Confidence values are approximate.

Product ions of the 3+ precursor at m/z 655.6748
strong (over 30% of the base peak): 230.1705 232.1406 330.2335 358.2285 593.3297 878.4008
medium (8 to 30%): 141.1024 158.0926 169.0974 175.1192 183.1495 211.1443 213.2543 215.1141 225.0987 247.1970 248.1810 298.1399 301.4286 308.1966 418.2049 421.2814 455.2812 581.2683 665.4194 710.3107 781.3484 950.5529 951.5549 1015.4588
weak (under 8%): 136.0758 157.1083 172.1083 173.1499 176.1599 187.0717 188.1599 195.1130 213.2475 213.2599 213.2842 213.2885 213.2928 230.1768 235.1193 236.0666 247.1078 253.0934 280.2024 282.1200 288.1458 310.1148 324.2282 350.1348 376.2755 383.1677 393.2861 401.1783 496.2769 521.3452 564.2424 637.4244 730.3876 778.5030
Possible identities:
  [+229.1629]-QPPLLGDHPAEYGEGR (99%)
Modifications: a TMT 6/10/11-plex tag on the N-terminus
Molecular formula: C84[13C]4H134N23[15N]O27
Calculated mass: 1963.9955 Da
Explained intensity: 82%
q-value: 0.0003
Protein match: Heterogeneous nuclear ribonucleoprotein L (Hnrnpl, G5E924)
Location: 295-310
Protein's organism: Mus musculus
Neutral mass: 1964.003 Da
Labelled peaks: 136.0758 (imm(Y)); 141.1024 (internal-PA-CO); 157.1083 (y1-H2O); 158.0926 (y1-NH3); 169.0974 (internal-PA); 175.1192 (y1); 183.1495 (internal-PL-CO); 187.0717 (internal-GE); 195.1130 (internal-PP); 211.1443 (internal-PL); 215.1141 (y2-NH3); 225.0987 (internal-DH-CO); 230.1705 (tag ion); 232.1406 (y2); 235.1193 (internal-HP); 253.0934 (internal-DH); 298.1399 (internal-PAE); 308.1966 (internal-PPL); 310.1148 (internal-GDH); 324.2282 (internal-PLL); 330.2335 (a1); 350.1348 (internal-EYG); 358.2285 (b1); 401.1783 (y4-NH3); 418.2049 (y4); 421.2814 (internal-PPLL); 455.2812 (b2); 496.2769 (internal-PLLGD); 564.2424 (y5-NH3); 581.2683 (y5); 593.3297 (internal-PPLLGD); 637.4244 (a4); 665.4194 (b4); 710.3107 (y6); 778.5030 (b5); 781.3484 (y7); 878.4008 (y8); 950.5529 (b7); 951.5549 (b7 isotope); 1015.4588 (y9)

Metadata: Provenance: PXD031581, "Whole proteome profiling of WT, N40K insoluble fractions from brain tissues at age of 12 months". Species: Mus musculus. Enzymatic digestion was performed using trypsin. The spectra come from Q Exactive HF, and fragmentation was by HCD.